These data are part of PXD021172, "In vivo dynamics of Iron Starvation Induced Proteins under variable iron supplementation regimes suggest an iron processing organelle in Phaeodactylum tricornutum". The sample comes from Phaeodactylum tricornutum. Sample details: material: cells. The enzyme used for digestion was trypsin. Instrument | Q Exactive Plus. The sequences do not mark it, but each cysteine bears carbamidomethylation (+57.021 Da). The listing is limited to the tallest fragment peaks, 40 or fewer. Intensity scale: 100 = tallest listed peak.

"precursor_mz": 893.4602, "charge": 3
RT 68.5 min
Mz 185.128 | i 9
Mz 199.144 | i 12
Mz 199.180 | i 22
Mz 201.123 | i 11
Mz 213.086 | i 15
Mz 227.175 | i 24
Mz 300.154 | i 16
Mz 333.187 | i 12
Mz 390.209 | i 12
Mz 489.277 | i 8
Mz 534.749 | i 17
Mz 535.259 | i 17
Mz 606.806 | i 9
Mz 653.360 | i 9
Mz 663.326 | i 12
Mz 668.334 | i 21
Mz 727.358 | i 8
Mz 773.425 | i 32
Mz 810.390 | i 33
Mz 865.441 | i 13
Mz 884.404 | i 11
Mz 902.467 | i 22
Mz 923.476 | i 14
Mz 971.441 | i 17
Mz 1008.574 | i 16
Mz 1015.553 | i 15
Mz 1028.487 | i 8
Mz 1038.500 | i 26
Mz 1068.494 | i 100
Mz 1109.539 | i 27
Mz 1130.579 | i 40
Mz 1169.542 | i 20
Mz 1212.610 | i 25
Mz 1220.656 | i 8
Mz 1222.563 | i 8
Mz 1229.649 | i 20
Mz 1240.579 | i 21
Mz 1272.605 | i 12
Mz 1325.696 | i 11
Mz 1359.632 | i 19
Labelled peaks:
mz,ion
810.390,y7
1109.539,y10
1038.500,y9
227.175,b2
199.180,a2
1359.632,y12
535.259,y5
300.154,ADI internal
1008.574,b9
923.476,y8
333.187,y3
663.326,y6
1272.605,y11
884.404,y16-NH3 2+
653.360,PIKEAN internal
1220.656,b11
Suggested sequence: LLEPIKEANPDVSYADIFQMASAR
Probability correct: 90%
Modifications: none; Theoretical neutral mass: 2677.3422 Da; Precursor mass error: +6.2 ppm; Share of listed intensity explained: 37%; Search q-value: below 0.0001; Protein match: Plant heme peroxidase family profile domain-containing protein (PTTT1_LOCUS40782, A0A8J9XAI2); Position in protein: 77-100; Measured neutral mass: 2677.359 Da